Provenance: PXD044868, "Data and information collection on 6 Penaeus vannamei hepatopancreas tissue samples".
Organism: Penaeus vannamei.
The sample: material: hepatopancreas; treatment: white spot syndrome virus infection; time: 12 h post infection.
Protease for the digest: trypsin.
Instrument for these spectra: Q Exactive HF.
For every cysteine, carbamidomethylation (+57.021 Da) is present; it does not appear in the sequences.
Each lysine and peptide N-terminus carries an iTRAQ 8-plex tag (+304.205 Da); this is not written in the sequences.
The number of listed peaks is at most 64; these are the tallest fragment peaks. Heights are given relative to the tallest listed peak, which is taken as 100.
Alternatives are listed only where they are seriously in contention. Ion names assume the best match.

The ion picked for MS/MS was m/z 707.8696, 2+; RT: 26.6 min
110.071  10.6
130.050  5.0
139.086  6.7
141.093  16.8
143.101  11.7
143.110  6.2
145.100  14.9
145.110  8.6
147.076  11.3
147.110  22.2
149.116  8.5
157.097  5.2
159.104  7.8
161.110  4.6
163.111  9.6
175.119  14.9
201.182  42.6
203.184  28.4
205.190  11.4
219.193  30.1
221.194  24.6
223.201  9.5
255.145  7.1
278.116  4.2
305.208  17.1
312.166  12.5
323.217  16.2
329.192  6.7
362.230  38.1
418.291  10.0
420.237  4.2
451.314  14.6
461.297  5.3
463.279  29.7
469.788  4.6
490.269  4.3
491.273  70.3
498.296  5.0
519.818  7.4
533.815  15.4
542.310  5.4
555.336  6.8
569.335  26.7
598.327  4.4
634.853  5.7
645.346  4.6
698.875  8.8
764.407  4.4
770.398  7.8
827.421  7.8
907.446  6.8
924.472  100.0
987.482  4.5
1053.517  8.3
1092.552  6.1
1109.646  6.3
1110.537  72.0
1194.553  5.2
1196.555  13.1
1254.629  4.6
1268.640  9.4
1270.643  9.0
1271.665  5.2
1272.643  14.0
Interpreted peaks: y1 = 175.12; y2-NH3 = 255.15; y3-NH3 = 312.17; y3 = 329.19; b1 = 362.23; a2 = 463.28; b2 = 491.27; y6 = 542.31; b4 = 645.35; parent-H2O++ = 698.88; y8 = 770.40; y9 = 827.42; y10-NH3 = 907.45; y10 = 924.47; b8 = 987.48; y11 = 1053.52
What it could be:
#1 GEPGPMGGVGPR	0.99
PTMs: only the fixed ones; Elemental formula: C53[13C]7H99N18[15N]O18S; Calculated monoisotopic mass: 1413.7341 Da; Mass error: -6.7 ppm; Matched intensity: 36%; Bond coverage: 8 of 11; Measured neutral mass: 1413.725 Da; Order taken from the database: P5-M6, G10-P11